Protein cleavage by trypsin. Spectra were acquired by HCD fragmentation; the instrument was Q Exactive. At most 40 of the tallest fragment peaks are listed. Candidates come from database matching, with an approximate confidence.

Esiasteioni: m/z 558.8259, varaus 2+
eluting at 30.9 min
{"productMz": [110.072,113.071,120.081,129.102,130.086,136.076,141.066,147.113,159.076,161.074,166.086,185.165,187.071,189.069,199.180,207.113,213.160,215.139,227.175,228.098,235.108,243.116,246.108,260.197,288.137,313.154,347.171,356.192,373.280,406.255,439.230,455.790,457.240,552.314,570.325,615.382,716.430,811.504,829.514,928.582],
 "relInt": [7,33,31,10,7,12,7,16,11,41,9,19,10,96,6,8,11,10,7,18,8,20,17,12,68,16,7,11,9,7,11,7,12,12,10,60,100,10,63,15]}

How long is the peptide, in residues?
12 residues long.

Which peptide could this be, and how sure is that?
1) GMVLTGGGALLK 0.99

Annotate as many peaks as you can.
y8+ = 716.430, b2+ = 189.069, b3+ = 288.137, y9+ = 829.514, y7+ = 615.382, a2+ = 161.074, int. VL-CO = 185.165, y1+ = 147.113, y10+ = 928.582, y2+ = 260.197, int. TG = 159.076, int. VL = 213.160, y1-H2O+ = 129.102, y9-H2O+ = 811.504, int. LT = 215.139, y3+ = 373.280, y10-H2O++ = 455.790, int. LL = 227.175, y9-H2O++ = 406.255, y1-NH3+ = 130.086, int. TG-H2O = 141.066, int. LL-CO = 199.180